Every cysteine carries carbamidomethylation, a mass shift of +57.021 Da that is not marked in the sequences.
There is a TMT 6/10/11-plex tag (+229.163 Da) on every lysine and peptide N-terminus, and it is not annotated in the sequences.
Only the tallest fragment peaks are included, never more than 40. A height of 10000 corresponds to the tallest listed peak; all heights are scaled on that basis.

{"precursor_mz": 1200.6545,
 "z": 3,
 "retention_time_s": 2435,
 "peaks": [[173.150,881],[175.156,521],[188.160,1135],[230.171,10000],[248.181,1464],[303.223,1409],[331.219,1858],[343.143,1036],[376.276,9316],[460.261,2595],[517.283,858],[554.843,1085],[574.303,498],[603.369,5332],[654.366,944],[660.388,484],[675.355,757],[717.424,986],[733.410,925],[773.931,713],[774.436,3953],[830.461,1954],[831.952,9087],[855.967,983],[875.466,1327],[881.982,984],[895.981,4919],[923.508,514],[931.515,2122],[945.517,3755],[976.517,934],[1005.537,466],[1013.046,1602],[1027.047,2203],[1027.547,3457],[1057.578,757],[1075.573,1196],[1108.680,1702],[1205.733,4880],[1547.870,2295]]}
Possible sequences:
1) TEGGTTVTVKDDQVYPMNPPKYDK (confidence 0.99)
Formula: C149[13C]16H263N33[15N]4O49S
Theoretical neutral mass: 3598.9364 Da
Error: +1.5 ppm
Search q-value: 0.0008
Protein's organism: Mus musculus
Precursor neutral mass: 3598.942 Da
Fragment ions: 230.171 (tag ion) | 303.223 (a1) | 331.219 (b1) | 343.143 (internal PMN) | 376.276 (y1) | 460.261 (b2) | 517.283 (b3) | 554.843 (y5++) | 574.303 (b4) | 603.369 (y6++) | 654.366 (y3) | 660.388 (y7++) | 675.355 (b5) | 733.410 (internal PKYD) | 774.436 (b11++) | 830.461 (internal PPKYD) | 831.952 (b12++) | 855.967 (y10++) | 875.466 (b7) | 895.981 (b13++) | 945.517 (b14++) | 976.517 (b8) | 1027.047 (b15++) | 1027.547 (b15++ isotope) | 1057.578 (b9-H2O) | 1108.680 (y5) | 1205.733 (y6) | 1547.870 (b11)

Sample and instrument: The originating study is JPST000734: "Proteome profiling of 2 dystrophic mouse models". The sample derives from Mus musculus. Proteome profiling of tibialis anterior muscle from wild-type C57BL/6 mice and two dystrophin-deficient Duchenne muscular dystrophy models (mdx and mdx52) at three ages, with three mice per group. Each age was analysed as one TMT10 set containing all three genotypes, then fractionated by peptide isoelectric focusing. Sample details: strain: C57BL/6 background; material: tibialis anterior muscle; health: mixed: healthy and Duchenne muscular dystrophy models; time: 16 weeks of age; multiplexed genotypes: wild type, mdx, mdx52 (3 mice each); fraction: IEF fraction 59. Proteins were subjected to digestion with trypsin. The spectra come from Q Exactive, and fragmentation was by HCD.